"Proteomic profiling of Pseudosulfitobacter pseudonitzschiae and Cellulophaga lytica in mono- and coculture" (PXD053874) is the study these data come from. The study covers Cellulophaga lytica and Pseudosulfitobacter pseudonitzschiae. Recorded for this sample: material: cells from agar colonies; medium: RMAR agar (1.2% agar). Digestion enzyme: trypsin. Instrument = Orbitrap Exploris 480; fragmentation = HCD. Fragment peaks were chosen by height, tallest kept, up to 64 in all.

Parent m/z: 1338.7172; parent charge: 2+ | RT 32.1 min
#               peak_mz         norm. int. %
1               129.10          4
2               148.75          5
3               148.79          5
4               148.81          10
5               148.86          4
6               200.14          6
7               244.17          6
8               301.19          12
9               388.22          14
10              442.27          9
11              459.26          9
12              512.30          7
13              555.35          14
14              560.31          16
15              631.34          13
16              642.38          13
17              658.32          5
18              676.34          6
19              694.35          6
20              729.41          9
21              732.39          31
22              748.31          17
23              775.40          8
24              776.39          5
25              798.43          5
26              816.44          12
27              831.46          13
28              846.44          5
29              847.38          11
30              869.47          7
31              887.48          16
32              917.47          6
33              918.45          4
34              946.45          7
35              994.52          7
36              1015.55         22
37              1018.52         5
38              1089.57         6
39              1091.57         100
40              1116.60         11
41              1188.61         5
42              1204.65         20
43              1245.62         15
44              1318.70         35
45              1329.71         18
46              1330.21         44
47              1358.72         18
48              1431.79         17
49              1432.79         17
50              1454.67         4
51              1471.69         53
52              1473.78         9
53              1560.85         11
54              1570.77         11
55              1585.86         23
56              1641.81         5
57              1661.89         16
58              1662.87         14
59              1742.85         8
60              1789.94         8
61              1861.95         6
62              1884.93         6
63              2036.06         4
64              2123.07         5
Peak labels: 244.17 (y2), 301.19 (y3), 388.22 (y4), 459.26 (y5), 560.31 (y6), 631.34 (y7), 732.39 (y8), 831.46 (y9), 994.52 (y10), 1091.57 (y11), 1204.65 (y12), 1318.70 (y13), 1431.79 (y14), 1560.85 (y15), 1661.89 (y16), 1789.94 (y17), 200.14 (b2), 442.27 (b4), 555.35 (b5), 642.38 (b6), 729.41 (b7), 816.44 (b8), 887.48 (b9), 1015.55 (b10), 1116.60 (b11), 1245.62 (b12), 1358.72 (b13), 1585.86 (b15), 1188.61 (b23^2), 129.10 (y1-H2O), 798.43 (b8-H2O), 869.47 (b9-H2O), 1329.71 (precursor-H2O^2), 1330.21 (precursor-NH3^2), 1432.79 (y14 iso1)
Sequence: AKIELSSSAQTEINLPYVTATASGPK
Confidence: 0.99
Alternative assignments: nothing close
Modifications: none; Formula: C117H194N30O41; Theoretical neutral mass: 2675.4018 Da; Precursor error: +6.7 ppm; Intensity explained: 71%; Bond coverage: 22 of 25; From protein: Chaperone protein DnaK (dnaK, F0RAD4); Residues: 263-288; Taxon: Cellulophaga lytica; Measured neutral mass: 2675.420 Da
Further peaks fit a co-eluting peptide: TIYTNTVAATAVPAEEVVVNNDEEK (2+, m/z 1339.16): 748.31 (y6), 847.38 (y7), 946.45 (y8), 1471.69 (y13), 1570.77 (y14), 1641.81 (y15), 1742.85 (y16), 1884.93 (y18)